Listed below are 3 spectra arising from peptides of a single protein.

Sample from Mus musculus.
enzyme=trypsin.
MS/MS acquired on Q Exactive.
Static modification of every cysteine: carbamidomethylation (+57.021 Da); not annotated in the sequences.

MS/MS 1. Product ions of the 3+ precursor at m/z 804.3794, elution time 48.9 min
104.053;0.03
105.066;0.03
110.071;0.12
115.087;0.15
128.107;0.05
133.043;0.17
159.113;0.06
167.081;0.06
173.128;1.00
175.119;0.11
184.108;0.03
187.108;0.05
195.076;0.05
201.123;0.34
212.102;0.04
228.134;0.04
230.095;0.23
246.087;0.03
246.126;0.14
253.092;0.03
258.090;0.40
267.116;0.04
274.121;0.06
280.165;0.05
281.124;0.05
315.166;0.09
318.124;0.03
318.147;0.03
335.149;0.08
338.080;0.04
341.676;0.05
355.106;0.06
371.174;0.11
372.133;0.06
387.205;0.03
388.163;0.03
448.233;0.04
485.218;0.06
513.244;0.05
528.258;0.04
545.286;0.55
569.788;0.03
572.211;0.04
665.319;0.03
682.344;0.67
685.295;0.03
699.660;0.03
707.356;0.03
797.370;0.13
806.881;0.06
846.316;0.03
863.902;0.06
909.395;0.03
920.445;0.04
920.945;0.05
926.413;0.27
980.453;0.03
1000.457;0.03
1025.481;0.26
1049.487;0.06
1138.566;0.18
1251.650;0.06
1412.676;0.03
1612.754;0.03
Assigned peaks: {"y1": 175.119, "y2": 335.149, "y3": 448.233, "y4": 545.286, "y5": 682.344, "y5 2+": 341.676, "y6": 797.370, "y7": 926.413, "y8": 1025.481, "y8 2+": 513.244, "y9": 1138.566, "y9 2+": 569.788, "y10": 1251.650, "y14": 1612.754, "y14 2+": 806.881, "y15 2+": 863.902, "y16 2+": 920.445, "y18 3+": 699.660, "b2": 201.123, "b3": 315.166, "b10": 1000.457, "y2-NH3": 318.124, "y4-NH3": 528.258, "y5-NH3": 665.319, "y7-NH3": 909.395, "a2": 173.128, "internal NP-CO": 184.108, "internal NP": 212.102, "internal IN": 228.134, "internal PC-CO": 230.095, "internal CL-CO": 246.126, "internal DH": 253.092, "internal PC": 258.090, "internal CL": 274.121, "internal PCL": 371.174, "internal NPC": 372.133, "internal CLL": 387.205, "internal CLN": 388.163, "internal INPC": 485.218, "H immonium": 110.071, "C(cam) immonium": 133.043, "y16 2+ M+1": 920.945}
Match: SINPCLNGGSCLLVEDHPLCR
P(correct): 0.99

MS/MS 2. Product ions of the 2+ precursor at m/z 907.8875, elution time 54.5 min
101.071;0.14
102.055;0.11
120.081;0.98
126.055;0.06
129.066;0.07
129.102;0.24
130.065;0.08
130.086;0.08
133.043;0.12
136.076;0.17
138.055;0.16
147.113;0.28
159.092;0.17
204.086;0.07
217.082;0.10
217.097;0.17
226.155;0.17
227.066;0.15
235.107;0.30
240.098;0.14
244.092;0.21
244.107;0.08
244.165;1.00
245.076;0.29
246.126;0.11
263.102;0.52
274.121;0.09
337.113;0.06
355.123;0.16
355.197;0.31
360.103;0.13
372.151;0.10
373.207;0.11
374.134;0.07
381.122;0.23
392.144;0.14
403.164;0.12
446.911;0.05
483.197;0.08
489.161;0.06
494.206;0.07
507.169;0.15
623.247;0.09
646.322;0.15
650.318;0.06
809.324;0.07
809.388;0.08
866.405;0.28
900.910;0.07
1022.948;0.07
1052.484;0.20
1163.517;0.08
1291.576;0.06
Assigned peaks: {"y1": 147.113, "y2": 244.165, "y3": 373.207, "y5": 646.322, "y6": 809.388, "y7": 866.405, "y8": 1052.484, "b2": 263.102, "b3": 392.144, "b4": 507.169, "y1-H2O": 129.102, "y1-NH3": 130.086, "y2-H2O": 226.155, "y3-H2O": 355.197, "y9-NH3": 1163.517, "y10-NH3": 1291.576, "b3-H2O": 374.134, "b4-H2O": 489.161, "a2": 235.107, "internal DE-CO": 217.082, "internal DE-H2O": 227.066, "internal DQ": 244.092, "internal WG": 244.107, "internal DE": 245.076, "internal CL-CO": 246.126, "internal CL": 274.121, "internal DED": 360.103, "internal DQQ": 372.151, "internal GYC": 381.122, "internal CLE": 403.164, "internal GYCL": 494.206, "Q immonium": 101.071, "E immonium": 102.055, "F immonium": 120.081, "C(cam) immonium": 133.043, "Y immonium": 136.076, "W immonium": 159.092}
Match: FDEDQQWGYCLEPK
P(correct): 0.99

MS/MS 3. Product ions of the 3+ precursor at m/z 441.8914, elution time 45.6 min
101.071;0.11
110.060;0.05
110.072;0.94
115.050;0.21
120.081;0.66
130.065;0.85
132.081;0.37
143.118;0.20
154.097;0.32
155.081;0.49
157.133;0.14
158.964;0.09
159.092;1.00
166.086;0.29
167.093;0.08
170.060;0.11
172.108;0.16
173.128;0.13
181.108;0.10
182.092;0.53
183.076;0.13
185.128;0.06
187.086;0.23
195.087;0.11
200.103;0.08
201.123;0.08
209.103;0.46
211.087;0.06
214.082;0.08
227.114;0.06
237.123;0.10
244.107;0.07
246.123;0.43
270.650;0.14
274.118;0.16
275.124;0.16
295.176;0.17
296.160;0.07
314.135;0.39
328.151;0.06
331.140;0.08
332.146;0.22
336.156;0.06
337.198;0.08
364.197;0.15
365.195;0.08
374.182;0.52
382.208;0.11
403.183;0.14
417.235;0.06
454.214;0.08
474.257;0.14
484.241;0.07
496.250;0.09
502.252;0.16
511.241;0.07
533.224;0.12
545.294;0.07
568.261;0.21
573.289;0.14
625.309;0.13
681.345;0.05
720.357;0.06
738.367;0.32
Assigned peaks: {"y1": 166.086, "y2": 237.123, "y3": 374.182, "y4": 511.241, "y5": 568.261, "y6": 681.345, "y7": 738.367, "b2": 200.103, "b2-H2O": 182.092, "b2-NH3": 183.076, "b3-H2O": 295.176, "b3-NH3": 296.160, "b4-H2O": 382.208, "b6-H2O": 625.309, "a1": 101.071, "a2": 172.108, "internal AL-CO": 157.133, "internal GH-CO": 167.093, "internal LS-CO": 173.128, "internal HA-CO": 181.108, "internal AL": 185.128, "internal GH": 195.087, "internal LS": 201.123, "internal HA": 209.103, "internal WG": 244.107, "internal SW-CO": 246.123, "internal SW": 274.118, "internal HH": 275.124, "internal SWG": 331.140, "internal GHH": 332.146, "internal GLGH": 365.195, "internal GHHA": 403.183, "H immonium": 110.072, "F immonium": 120.081, "W immonium": 159.092}
Match: QALSWGLGHHAF
P(correct): 0.99

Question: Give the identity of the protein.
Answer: Coagulation factor XII (F12, Q80YC5).

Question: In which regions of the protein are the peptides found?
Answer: FDEDQQWGYCLEPK (79-92), SINPCLNGGSCLLVEDHPLCR (179-199), QALSWGLGHHAF (254-265).

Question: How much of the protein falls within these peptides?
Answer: The peptides include 47 of the 597 residues of the protein (8%).